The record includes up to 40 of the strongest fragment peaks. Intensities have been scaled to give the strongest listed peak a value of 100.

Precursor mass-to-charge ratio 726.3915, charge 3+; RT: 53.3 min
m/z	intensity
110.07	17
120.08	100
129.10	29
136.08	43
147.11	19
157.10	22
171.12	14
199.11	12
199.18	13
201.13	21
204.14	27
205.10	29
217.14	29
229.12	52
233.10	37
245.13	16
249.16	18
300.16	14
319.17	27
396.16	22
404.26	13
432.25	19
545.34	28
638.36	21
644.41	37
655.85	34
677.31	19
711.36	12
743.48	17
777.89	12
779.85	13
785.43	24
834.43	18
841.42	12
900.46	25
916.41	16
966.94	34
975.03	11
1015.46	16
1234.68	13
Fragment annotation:
m/z 120.08: imm(F)
m/z 129.10: y1-H2O+
m/z 147.11: y1+
m/z 201.13: a2+
m/z 204.14: y2+
m/z 229.12: b2+
m/z 300.16: b3+
m/z 319.17: y3+
m/z 432.25: y4+
m/z 545.34: y5+
m/z 743.48: y7+
m/z 975.03: y18++
m/z 1234.68: y11+
Best match: LDATEGEKVTFDQVVLIDGK
Match probability: 0.90
Monoisotopic mass: 2176.1263 Da
From protein: Large ribosomal subunit protein bL21 (rplU, A0AB35FWM7)
Protein positions: 26-45
Organism: Leuconostoc gelidum

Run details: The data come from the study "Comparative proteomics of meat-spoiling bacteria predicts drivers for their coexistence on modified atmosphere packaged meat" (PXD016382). Sample conditions: material: bacterial cells; medium: meat simulation medium; time: exponential growth phase. Digestion protease: trypsin. MS instrument: Q Exactive HF-X | fragmentation: HCD.